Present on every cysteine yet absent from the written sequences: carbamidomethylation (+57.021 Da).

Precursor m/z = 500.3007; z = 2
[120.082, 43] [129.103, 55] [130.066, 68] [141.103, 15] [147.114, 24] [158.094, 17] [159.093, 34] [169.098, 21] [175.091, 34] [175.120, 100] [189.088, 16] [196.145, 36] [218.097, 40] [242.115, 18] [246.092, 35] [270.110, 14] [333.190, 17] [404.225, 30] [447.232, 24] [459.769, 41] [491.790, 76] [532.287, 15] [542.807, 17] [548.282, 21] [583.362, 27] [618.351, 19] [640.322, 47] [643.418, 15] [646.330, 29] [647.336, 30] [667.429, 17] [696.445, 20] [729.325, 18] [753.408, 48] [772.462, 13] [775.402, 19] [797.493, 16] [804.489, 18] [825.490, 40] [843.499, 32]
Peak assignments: 158.09 [y(1)-NH3], 175.12 [y(1)], 491.79 [parent-NH3++], 583.36 [b(5)], 643.42 [y(5)], 696.45 [b(6)], 772.46 [y(6)], 797.49 [a(7)], 825.49 [b(7)], 843.50 [y(7)]
Call: RAELLLER (prob. 0.99)
Modifications: none
Molecular formula: C43H78N14O13
Monoisotopic mass: 998.5873 Da
Precursor error: -0.4 ppm
Bond coverage: 6 of 7
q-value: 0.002
Taxon: Trichoplusia ni
Neutral mass: 998.587 Da
Order taken from the database: none

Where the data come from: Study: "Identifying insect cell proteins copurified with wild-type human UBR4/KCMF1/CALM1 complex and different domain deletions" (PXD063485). This sample is of Trichoplusia ni origin. The sample: strain: High Five cells; material: purified recombinant human UBR4/KCMF1/CALM1 complex with copurified insect proteins; extract: HisTrap affinity and size-exclusion purification. Digest: trypsin. Which instrument and fragmentation? Orbitrap Exploris 480 and HCD.